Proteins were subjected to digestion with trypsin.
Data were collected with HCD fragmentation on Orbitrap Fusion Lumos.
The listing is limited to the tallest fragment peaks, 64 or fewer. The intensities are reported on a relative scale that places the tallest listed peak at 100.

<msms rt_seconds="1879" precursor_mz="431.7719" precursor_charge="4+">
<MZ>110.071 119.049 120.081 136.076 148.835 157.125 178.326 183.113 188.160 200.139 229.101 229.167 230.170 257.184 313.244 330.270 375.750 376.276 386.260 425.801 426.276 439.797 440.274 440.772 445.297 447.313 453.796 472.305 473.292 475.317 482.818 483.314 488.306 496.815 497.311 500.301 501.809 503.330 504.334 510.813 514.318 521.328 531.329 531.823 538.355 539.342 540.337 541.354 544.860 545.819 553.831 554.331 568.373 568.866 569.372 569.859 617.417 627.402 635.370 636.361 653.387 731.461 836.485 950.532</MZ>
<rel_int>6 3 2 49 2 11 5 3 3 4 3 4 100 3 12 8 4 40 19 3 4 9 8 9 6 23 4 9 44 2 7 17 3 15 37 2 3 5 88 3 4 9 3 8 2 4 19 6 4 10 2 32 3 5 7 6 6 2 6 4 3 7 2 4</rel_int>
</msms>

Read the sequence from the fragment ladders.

Charge 4+ and m/z 431.7719 put the neutral mass of the precursor at 1723.058 Da.

y series, C-terminal end first, starting from the mass of water plus a proton (19.018):
y1 376.276: +357.258 = K(+229.16)
y2 447.313: +71.037 = A
y3 504.334: +57.021 = G
y4 617.417: +113.083 = L/I
y5 731.461: +114.044 = N
Step from the last y ion to MH+: 992.60 = a stretch of undetermined residues

The b-ion series, read from the N-terminus, with a start of 1.007 (one proton):
b2 473.292: +472.285 = a gap consistent with D + K(+229.16)
b3 636.361: +163.069 = Y

Across the two ladders, b 636.361 to the complement of y 731.461: 357.25 = K(+229.16)

From these steps alone: [472.285]YK(+229.16)NLGAK(+229.16). Mass does not tell L from I, so L stands for either.

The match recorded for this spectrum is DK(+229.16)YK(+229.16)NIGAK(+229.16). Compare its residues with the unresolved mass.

472.285 = DK(+229.16) (calculated 472.285)
The peptide's calculated mass is 1723.060 Da.

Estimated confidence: confident, 99%
Fragment ions: 136.076 imm(Y), 230.170 tag ion, 376.276 y1, 445.297 a2, 447.313 y2, 472.305 internal-K(+229.16)N, 473.292 b2, 488.306 b4-H2O++, 497.311 b4++, 504.334 y3, 521.328 internal-K(+229.16)Y, 544.860 y6++, 545.819 b5-NH3++, 554.331 b5++, 617.417 y4, 635.370 internal-YK(+229.16)N, 636.361 b3, 731.461 y5